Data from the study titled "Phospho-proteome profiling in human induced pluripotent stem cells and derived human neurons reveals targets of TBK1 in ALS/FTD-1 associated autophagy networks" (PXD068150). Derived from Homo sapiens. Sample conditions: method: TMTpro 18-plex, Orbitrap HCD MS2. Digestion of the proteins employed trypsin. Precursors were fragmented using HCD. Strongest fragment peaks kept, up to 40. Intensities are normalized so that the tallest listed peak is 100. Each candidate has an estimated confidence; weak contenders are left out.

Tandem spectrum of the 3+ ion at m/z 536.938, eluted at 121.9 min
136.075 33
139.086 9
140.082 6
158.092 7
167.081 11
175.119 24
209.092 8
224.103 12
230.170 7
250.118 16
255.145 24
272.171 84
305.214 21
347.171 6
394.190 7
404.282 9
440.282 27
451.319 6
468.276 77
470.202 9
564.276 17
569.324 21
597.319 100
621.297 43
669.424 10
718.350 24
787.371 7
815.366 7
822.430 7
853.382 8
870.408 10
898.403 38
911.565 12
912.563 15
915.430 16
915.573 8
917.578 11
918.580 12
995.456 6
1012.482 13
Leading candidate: [TMTpro]-YEPQS[Dehydrated]PGYEPR - probable
Mods: a TMTpro tag on the N-terminus and dehydration on S5; Intensity explained: 80%; Species: Homo sapiens; Observed mass: 1607.792 Da; Residues the ladder does not order: Y8-E9
Peak annotations: immonium Y = 136.075 | S[Dehydrated]P-CO internal = 139.086 | y1-NH3 = 158.092 | S[Dehydrated]P internal = 167.081 | y1 = 175.119 | S[Dehydrated]PG internal = 224.103 | y2-NH3 = 255.145 | y2 = 272.171 | whole tag = 305.214 | y7(2+) = 394.190 | a1 = 440.282 | b1 = 468.276 | y4 = 564.276 | a2 = 569.324 | b2 = 597.319 | y5 = 621.297 | y6 = 718.350 | y7 = 787.371 | b4 = 822.430 | y8-NH3 = 898.403 | y8 = 915.430 | y9-NH3 = 995.456 | y9 = 1012.482